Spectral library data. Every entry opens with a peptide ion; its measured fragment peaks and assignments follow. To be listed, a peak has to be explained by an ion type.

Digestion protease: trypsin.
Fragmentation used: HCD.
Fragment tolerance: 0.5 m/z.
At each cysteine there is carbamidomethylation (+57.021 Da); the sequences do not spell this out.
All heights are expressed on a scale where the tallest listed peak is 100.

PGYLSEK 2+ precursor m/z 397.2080
127.09 (10) [a2]
129.14 (22) [y1-H2O]
136.15 (9) [imm(Y)]
147.13 (24) [y1]
155.07 (25) [b2]
258.20 (7) [y2-H2O]
276.13 (8) [y2]
290.07 (4) [a3]
318.18 (21) [b3]
345.16 (4) [y3-H2O]
363.19 (30) [y3]
364.18 (6) [y3 13C]
388.35 (6) [p-H2O^2]
431.18 (6) [b4]
458.21 (3) [y4-H2O]
476.21 (17) [y4]
477.16 (4) [y4 13C]
639.23 (25) [y5]
640.22 (8) [y5 13C]
696.28 (100) [y6]
697.33 (37) [y6 13C]
Confidence: almost certain

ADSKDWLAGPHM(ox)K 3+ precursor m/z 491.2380
159.12 (70) [imm(W)]
187.08 (86) [b2]
264.76 (28) [y4^2]
293.29 (36) [y5^2]
328.80 (44) [y6^2]
429.35 (63) [y11^3]
467.87 (27) [y12^3]
473.20 (24) [b9^2]
485.39 (28) [p-H2O^3]
517.25 (24) [b5]
521.20 (25) [b10^2]
528.22 (37) [y4]
585.22 (68) [y5]
643.51 (56) [y11^2]
656.26 (100) [y6]
657.23 (32) [y6 13C]
700.92 (30) [y12^2]
703.21 (73) [b6]
704.25 (23) [b6 13C]
816.27 (31) [b7]
Confidence: almost certain

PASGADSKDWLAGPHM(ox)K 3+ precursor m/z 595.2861
141.14 (31) [a2]
169.14 (35) [b2]
294.17 (11) [y2]
499.15 (12) [b6 or b10-H2O^2]
508.35 (8) [b10^2]
528.30 (8) [y4]
585.48 (29) [y5]
586.54 (71) [b7]
589.43 (35) [p-H2O^3]
643.36 (17) [y11^2]
656.26 (25) [y6]
657.22 (8) [y6 13C]
746.10 (8) [b15^2]
764.98 (19) [y14^2]
769.32 (12) [y7]
808.58 (100) [y15^2]
Confidence: almost certain